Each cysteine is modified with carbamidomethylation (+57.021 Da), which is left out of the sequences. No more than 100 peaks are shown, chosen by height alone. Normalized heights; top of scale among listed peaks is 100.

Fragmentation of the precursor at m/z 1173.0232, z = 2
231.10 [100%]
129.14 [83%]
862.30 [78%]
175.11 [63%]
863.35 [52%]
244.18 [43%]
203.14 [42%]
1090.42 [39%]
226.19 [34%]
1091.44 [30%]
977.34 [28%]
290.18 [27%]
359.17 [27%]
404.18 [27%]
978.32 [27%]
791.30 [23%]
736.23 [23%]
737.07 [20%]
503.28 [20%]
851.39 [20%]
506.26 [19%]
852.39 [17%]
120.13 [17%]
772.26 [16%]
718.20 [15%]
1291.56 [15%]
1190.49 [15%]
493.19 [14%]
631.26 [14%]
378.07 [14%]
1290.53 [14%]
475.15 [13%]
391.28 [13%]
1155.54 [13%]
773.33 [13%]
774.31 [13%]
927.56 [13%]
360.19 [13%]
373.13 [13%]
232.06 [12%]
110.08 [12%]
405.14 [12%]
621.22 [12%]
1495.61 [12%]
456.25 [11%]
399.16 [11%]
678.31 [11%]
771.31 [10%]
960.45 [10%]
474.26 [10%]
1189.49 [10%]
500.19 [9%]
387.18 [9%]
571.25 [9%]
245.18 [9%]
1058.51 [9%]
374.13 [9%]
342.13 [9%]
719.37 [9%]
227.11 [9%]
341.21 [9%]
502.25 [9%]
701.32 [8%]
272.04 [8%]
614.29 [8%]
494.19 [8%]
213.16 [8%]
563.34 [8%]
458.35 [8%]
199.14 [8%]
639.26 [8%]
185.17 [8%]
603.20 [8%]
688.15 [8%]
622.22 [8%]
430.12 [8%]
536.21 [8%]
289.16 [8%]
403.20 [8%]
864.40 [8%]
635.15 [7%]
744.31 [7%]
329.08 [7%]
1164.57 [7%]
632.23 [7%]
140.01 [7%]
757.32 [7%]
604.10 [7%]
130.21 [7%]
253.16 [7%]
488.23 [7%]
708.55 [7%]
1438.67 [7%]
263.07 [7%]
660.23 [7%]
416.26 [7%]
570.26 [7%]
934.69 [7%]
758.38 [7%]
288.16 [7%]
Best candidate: TEFDKDN(+0.98)GFTVLDACQVNDR (85%)
Precursor mass error: +1.7 ppm | Explained intensity: 47% | Bond coverage: 17 of 19 | Precursor neutral mass: 2344.032 Da | Residues the ladder does not order: T1-E2, G8-F9
Identified fragments: 175.11 = y1; 290.18 = y2; 404.18 = y3; 503.28 = y4; 631.26 = y5; 791.30 = y6; 862.30 = y7; 977.34 = y8; 1090.42 = y9; 1189.49 = y10; 1290.53 = y11; 231.10 = b2; 378.07 = b3; 493.19 = b4; 621.22 = b5; 736.23 = b6; 851.39 = b7; 387.18 = y3-17; 614.29 = y5-17; 960.45 = y8-17; 213.16 = b2-18; 475.15 = b4-18; 603.20 = b5-18; 718.20 = b6-18; 203.14 = a2; 120.13 = imm. F; 632.23 = y5 M+1; 863.35 = y7 M+1; 1091.44 = y9 M+1

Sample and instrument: Species of origin: Salmonella phage SPN3US. Conditions of this sample: material: cells; medium: M9CA medium with glucose. The proteins were cleaved with trypsin. Note that the instrument was Orbitrap Fusion Lumos. Expect fragment mass errors of up to 0.5 m/z.